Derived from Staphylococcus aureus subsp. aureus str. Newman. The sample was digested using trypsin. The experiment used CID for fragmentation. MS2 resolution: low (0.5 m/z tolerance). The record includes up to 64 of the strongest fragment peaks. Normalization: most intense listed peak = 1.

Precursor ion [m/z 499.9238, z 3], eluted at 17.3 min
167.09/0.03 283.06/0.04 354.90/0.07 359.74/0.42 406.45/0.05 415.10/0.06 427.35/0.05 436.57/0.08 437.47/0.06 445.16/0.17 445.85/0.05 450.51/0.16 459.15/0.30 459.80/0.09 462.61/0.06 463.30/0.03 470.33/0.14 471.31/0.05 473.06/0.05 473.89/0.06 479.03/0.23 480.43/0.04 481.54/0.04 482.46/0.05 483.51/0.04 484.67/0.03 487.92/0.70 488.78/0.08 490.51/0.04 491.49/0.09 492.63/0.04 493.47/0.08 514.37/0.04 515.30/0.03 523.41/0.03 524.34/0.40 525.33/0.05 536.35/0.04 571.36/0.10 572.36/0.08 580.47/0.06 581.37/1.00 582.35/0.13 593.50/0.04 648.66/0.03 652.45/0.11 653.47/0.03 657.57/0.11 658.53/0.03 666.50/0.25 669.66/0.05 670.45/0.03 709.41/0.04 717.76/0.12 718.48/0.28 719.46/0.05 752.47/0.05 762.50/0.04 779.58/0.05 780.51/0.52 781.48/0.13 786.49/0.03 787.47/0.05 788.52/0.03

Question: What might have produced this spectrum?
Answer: R[+10.0083]PYAPGQHGPNQR[+10.0083] - almost certain

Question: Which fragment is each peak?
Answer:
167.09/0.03 [?] 283.06/0.04 [?] 354.90/0.07 [?] 359.74/0.42 [y6^2] 406.45/0.05 [?] 415.10/0.06 [?] 427.35/0.05 [?] 436.57/0.08 [?] 437.47/0.06 [?] 445.16/0.17 [?] 445.85/0.05 [?] 450.51/0.16 [b8-H2O^2] 459.15/0.30 [b8^2] 459.80/0.09 [?] 462.61/0.06 [?] 463.30/0.03 [?] 470.33/0.14 [a4] 471.31/0.05 [?] 473.06/0.05 [?] 473.89/0.06 [?] 479.03/0.23 [b9-H2O^2] 480.43/0.04 [?] 481.54/0.04 [?] 482.46/0.05 [?] 483.51/0.04 [?] 484.67/0.03 [?] 487.92/0.70 [b9^2] 488.78/0.08 [?] 490.51/0.04 [?] 491.49/0.09 [?] 492.63/0.04 [?] 493.47/0.08 [?] 514.37/0.04 [?] 515.30/0.03 [?] 523.41/0.03 [?] 524.34/0.40 [y4] 525.33/0.05 [y4 isotope] 536.35/0.04 [?] 571.36/0.10 [?] 572.36/0.08 [?] 580.47/0.06 [?] 581.37/1.00 [y5] 582.35/0.13 [y5 isotope] 593.50/0.04 [b11^2] 648.66/0.03 [?] 652.45/0.11 [b6] 653.47/0.03 [b6 isotope] 657.57/0.11 [b12^2] 658.53/0.03 [?] 666.50/0.25 [y12^2] 669.66/0.05 [?] 670.45/0.03 [?] 709.41/0.04 [?] 717.76/0.12 [?] 718.48/0.28 [y6] 719.46/0.05 [y6 isotope] 752.47/0.05 [?] 762.50/0.04 [b7-H2O] 779.58/0.05 [?] 780.51/0.52 [b7] 781.48/0.13 [b7 isotope] 786.49/0.03 [?] 787.47/0.05 [?] 788.52/0.03 [?]

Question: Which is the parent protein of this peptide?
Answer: Small ribosomal subunit protein uS4 (rpsD, A6QHQ3), residues 29 to 41.

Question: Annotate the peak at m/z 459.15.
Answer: The m/z 459.15 peak is b8^2, meaning the first 8 residues (RPYAPGQH), charge 2+.